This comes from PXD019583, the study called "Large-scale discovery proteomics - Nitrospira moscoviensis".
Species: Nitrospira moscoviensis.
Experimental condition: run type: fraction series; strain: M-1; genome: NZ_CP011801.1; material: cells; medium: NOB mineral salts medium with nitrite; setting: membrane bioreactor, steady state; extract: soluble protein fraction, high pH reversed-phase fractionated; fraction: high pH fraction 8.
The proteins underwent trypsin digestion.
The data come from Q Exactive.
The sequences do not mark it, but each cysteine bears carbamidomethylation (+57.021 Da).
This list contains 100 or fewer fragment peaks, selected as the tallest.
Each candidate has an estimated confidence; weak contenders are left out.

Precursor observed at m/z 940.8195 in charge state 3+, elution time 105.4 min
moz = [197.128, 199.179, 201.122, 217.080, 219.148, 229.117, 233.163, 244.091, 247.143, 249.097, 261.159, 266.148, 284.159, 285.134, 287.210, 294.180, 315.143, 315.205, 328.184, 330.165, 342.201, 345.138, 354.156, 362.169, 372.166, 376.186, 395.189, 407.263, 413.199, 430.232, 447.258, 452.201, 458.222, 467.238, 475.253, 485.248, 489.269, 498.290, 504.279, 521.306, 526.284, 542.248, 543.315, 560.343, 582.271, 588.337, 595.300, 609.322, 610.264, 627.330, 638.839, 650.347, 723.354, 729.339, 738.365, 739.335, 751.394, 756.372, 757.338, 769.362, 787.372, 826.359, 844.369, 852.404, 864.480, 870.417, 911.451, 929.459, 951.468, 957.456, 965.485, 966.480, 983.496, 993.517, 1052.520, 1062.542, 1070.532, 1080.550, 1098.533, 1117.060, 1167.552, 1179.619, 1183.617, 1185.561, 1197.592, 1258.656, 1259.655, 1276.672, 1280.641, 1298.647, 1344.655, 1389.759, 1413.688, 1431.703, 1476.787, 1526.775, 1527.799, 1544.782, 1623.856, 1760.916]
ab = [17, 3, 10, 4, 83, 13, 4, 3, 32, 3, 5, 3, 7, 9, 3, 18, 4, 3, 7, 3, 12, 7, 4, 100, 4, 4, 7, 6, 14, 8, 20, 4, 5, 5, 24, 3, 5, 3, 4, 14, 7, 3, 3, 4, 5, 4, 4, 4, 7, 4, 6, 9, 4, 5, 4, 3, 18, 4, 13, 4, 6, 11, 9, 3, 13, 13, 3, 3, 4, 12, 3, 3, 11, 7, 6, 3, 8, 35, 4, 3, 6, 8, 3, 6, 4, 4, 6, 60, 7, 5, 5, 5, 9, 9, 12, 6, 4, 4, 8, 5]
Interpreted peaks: {"y2": 294.180, "y3": 407.263, "y4": 521.306, "y4^2": 261.159, "y5": 650.347, "y6": 751.394, "y7": 864.480, "y8": 993.517, "y9": 1080.550, "y10": 1179.619, "y11": 1276.672, "y11^2": 638.839, "y12": 1389.759, "y13": 1476.787, "y14": 1623.856, "y15": 1760.916, "y19^2": 1117.060, "b2": 247.143, "b3": 362.169, "b4": 475.253, "b5": 588.337, "b10": 1197.592, "b11": 1344.655, "b12": 1431.703, "b13": 1544.782, "y4-17": 504.279, "y9-18": 1062.542, "y11-18": 1258.656, "y11-17": 1259.655, "b12-18": 1413.688, "b13-18": 1526.775, "a2": 219.148, "a4": 447.258, "a5": 560.343, "int PV": 197.128, "int SI": 201.122, "int SE": 217.080, "int DL": 229.117, "int EN": 244.091, "int PVS-18": 266.148, "int PVS": 284.159, "int HF": 285.134, "int WQ": 315.143, "int VDL": 328.184, "int SEL": 330.165, "int DLI": 342.201, "int TEN": 345.138, "int HFS-18": 354.156, "int HFS": 372.166, "int PVSE": 413.199, "int WQH": 452.201, "int LTEN": 458.222, "int HFSI": 485.248, "int PVSEL": 526.284, "int PVSELT": 627.330}
Putative IDs: {"FVDLIGTWQHFSIPVSELTENLFK": 0.99}
Elemental formula: C134H198N30O37
Mass error: -5.9 ppm
Backbone bonds with an ion: 18 of 23
From protein: Glutamine synthetase (glnA, A0A0K2G9R8)
Protein positions: 22-45
Taxon: Nitrospira moscoviensis
Stretches of unproven order: F1-V2, G6-Q9, F23-K24